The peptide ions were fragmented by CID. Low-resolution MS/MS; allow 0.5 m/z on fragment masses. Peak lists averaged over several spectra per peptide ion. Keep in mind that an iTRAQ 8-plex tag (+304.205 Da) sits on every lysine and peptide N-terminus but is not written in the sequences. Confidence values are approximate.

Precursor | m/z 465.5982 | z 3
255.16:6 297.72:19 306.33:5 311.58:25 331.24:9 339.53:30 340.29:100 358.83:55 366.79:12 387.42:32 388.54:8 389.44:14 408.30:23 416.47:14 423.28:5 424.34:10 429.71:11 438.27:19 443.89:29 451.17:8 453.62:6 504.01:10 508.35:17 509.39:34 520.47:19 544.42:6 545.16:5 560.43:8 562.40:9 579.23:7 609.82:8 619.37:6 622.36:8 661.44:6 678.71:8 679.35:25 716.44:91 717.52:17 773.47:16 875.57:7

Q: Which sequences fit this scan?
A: {"GM[Oxidation]IGPVMITR": 0.99}

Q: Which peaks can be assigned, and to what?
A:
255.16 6 unknown
297.72 19 unknown
306.33 5 unknown
311.58 25 unknown
331.24 9 unknown
339.53 30 unknown
340.29 100 b4 2+
358.83 55 y6 2+
366.79 12 unknown
387.42 32 y7 2+
388.54 8 unknown
389.44 14 unknown
408.30 23 unknown
416.47 14 unknown
423.28 5 unknown
424.34 10 unknown
429.71 11 unknown
438.27 19 b6 2+
443.89 29 y8 2+
451.17 8 unknown
453.62 6 unknown
504.01 10 b7 2+
508.35 17 y9-H2O 2+
509.39 34 b2
520.47 19 y4
544.42 6 unknown
545.16 5 unknown
560.43 8 b8 2+
562.40 9 unknown
579.23 7 unknown
609.82 8 unknown
619.37 6 y5
622.36 8 b3
661.44 6 b4-H2O
678.71 8 unknown
679.35 25 b4
716.44 91 y6
717.52 17 y6 isotope
773.47 16 y7
875.57 7 b6

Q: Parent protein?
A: Myrosinase 1 (TGG1, P37702), residues 269 to 278.

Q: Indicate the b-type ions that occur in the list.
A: b2, b3, b4, b6, b7 and b8.

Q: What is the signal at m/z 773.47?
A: The ion at m/z 773.47 is y7, corresponding to the last 7 residues (GPVMITR), charge 1+.

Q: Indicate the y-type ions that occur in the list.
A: y4, y5, y6, y7 and y8.